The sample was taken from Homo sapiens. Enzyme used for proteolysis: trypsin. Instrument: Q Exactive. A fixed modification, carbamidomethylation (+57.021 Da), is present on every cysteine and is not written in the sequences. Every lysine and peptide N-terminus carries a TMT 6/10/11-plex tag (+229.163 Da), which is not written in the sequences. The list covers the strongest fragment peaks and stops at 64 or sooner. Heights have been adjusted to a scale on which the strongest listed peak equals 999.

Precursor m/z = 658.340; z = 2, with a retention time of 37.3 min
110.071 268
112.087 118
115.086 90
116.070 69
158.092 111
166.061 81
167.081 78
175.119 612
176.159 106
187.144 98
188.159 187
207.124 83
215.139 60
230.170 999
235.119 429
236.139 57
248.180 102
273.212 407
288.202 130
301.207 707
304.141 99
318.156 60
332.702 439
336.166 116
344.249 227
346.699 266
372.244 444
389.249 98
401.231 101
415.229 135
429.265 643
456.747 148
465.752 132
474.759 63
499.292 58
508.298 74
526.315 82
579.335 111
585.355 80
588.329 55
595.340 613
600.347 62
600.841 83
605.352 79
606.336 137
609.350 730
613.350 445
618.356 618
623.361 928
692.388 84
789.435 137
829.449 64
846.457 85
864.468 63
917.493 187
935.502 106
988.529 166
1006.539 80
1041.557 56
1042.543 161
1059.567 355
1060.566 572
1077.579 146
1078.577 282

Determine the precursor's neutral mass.
From (m/z − 1.00728) × 2 we get 1314.665 Da.

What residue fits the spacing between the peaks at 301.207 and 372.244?
Observed 71.037, residue mass 71.037, matched to alanine (A).

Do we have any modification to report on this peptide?
Yes. What should be reported: phosphorylation on S5.

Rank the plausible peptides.
AAGPS[+79.9663]PHTLR
Confidence in the match: 98%
Close rivals: nothing close

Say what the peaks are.
y(1) (175.119), y(2) (288.202), y(3) (389.249), y(5) (623.361), b(1) (301.207), b(2) (372.244), b(3) (429.265), b(4) (526.315), y(1)-NH3 (158.092), y(4)-H2O (508.298), y(5)-H2O (605.352), y(5)-NH3 (606.336), y(7)-H3PO4 (789.435), y(8)-H3PO4 (846.457), y(9)-H3PO4 (917.493), b(5)-H3PO4 (595.340), b(6)-H3PO4 (692.388), b(7)-H3PO4 (829.449), b(7)-H3PO4++ (415.229), b(8)-H3PO4++ (465.752), a(1) (273.212), a(2) (344.249), prec-H3PO4++ (609.350), int(TL-CO) (187.144), int(PH-CO) (207.124), int(TL) (215.139), int(PH) (235.119), int(PHT-H2O) (318.156), int(PHT) (336.166), H immonium (110.071), R-NH3 immonium (112.087), cleaved tag (230.170)

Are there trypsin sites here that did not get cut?
Missed sites: 0.

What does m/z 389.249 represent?
m/z: 389.249 | Ion: y(3) | Description: the last 3 residues (TLR), charge 1+

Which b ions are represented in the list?
b1, b2, b3 and b4.